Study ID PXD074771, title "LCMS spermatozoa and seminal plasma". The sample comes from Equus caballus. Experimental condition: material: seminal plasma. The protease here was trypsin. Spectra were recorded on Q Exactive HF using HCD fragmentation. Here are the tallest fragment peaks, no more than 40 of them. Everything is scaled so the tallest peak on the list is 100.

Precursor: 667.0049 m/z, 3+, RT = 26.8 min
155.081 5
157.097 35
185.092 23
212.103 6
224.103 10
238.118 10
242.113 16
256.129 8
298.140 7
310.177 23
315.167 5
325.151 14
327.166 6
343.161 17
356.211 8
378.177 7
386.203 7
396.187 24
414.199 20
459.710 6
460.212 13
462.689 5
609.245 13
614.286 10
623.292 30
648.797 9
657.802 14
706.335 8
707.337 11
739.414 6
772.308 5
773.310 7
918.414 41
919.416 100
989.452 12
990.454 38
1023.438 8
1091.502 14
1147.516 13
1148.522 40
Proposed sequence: RKPDEILDDEDAGSTPLK
Probability correct: 0.60
Alternative assignments: PGSTASSTRGLQSSQSYRK selected as M+1 - 0.05; anything else - 0.35
The fragments do not clearly separate these candidates.
Neutral mass: 1997.993 Da
Annotation, assuming the first:
ion	m/z
y8-NH3^2	386.203
b6	739.414
y11	1147.516